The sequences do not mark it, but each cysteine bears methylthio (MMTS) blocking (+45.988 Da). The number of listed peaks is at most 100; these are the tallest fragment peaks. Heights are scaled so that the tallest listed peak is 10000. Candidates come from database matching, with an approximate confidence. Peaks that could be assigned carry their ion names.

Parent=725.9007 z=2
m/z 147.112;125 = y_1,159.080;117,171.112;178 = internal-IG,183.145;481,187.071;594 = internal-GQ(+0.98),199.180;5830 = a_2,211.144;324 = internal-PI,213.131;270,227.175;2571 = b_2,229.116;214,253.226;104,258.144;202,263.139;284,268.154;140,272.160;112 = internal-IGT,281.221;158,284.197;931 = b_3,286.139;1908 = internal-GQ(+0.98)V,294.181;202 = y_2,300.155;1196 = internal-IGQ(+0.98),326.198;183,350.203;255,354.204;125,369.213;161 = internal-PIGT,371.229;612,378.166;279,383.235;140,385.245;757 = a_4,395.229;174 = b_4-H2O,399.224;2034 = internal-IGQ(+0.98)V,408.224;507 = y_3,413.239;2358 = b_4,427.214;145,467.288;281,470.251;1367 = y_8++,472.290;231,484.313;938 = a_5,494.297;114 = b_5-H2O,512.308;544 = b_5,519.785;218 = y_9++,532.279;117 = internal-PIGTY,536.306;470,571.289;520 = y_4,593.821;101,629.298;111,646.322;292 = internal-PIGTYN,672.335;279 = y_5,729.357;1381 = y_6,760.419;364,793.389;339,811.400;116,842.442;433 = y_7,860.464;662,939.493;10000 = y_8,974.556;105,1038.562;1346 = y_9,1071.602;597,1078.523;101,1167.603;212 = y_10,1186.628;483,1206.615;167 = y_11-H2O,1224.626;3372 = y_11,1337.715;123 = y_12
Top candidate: LIGQ(+0.98)VPIGTYNFK (prob. 99%)
Mods: deamidation on Q4
Precursor error: +0.1 ppm
Protein match: SCP domain-containing protein (HPBE_LOCUS4593, A0A183FE39)
Position in protein: 310-322
Taxon: Heligmosomoides polygyrus
Observed mass: 1449.787 Da
Order not fixed by the main ion series: none

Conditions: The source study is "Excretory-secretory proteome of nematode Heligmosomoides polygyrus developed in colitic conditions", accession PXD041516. Biological source: Heligmosomoides polygyrus bakeri. The sample: material: excretory-secretory products; time: L4 stage (6 days post infection). Digestion of the proteins employed trypsin. Acquisition was done on LTQ Orbitrap Elite.